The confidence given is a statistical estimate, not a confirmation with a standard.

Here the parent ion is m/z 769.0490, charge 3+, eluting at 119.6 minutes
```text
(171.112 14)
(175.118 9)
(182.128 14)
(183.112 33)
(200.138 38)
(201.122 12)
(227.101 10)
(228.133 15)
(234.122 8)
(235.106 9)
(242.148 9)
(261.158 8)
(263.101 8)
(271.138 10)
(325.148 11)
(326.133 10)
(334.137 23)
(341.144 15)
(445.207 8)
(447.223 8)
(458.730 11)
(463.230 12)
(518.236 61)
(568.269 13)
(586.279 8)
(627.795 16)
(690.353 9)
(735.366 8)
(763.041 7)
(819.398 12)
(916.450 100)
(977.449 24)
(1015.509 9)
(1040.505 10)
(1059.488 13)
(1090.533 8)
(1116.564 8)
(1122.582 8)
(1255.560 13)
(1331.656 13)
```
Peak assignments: 463.230 y(4) | 690.353 y(6) | 819.398 y(7) | 916.450 y(8) | 458.730 y(8)++ | 1015.509 y(9) | 1116.564 y(10) | 1331.656 y(12) | 228.133 b(2) | 201.122 y(2)-NH3 | 325.148 b(3)-H2O | 326.133 b(3)-NH3 | 586.279 b(10)-H2O++ | 200.138 a(2) | 763.041 precursor-H2O+++ | 227.101 int PE | 235.106 int FS | 263.101 int DF | 341.144 int PEN | 568.269 int PENLN
Rank 1: QVDFFSLHSQTVPENLNMAK
Match probability: 0.90
Runners-up: none
Molecular formula: C102H157N27O32S; Calculated mass: 2304.1209 Da; Protein: ADP-ribosylation factor GTPase-activating protein 3 (ARFGAP3, A0A671VU95); Position in protein: 149-168; Species: Sparus aurata; Observed mass: 2304.125 Da

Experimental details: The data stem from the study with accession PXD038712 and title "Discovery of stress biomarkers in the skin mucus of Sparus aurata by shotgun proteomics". The sample under study is from Sparus aurata. Sample conditions: material: skin mucus; treatment: hypoxia. Digestion enzyme: trypsin. Mass spectrometer used: Q Exactive.